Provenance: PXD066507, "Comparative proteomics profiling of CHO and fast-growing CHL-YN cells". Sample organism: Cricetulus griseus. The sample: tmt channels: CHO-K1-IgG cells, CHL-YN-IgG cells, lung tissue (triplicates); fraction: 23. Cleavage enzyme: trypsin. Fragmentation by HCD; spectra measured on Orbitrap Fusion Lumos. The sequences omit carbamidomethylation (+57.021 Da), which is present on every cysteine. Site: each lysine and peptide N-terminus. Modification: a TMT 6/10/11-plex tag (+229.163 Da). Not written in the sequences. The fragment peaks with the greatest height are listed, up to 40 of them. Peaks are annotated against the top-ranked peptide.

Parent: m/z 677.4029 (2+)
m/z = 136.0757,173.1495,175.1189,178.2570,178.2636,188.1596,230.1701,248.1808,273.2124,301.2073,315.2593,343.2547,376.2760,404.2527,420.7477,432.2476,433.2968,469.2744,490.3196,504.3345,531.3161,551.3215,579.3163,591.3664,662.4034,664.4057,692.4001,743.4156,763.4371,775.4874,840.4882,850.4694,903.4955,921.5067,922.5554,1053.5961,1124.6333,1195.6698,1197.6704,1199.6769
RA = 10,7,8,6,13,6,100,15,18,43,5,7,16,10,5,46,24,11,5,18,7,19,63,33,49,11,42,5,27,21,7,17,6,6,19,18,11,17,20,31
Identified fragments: intact tag 230.1701; a1 273.2124; b1 301.2073; y1 376.2760; a2 404.2527; b2 432.2476; y2 433.2968; y3 504.3345; a3 551.3215; b3 579.3163; y4 591.3664; y5 662.4034; a4 664.4057; b4 692.4001; b5 763.4371; y6 775.4874; b6 850.4694; b7-H2O 903.4955; b7 921.5067; y7 922.5554; y8 1053.5961
Peptide matches:
1. AMFIASAGK 99%
Modifications: only the fixed ones
Theoretical neutral mass: 1352.7892 Da
Explained intensity: 76%
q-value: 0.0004
Measured neutral mass: 1352.791 Da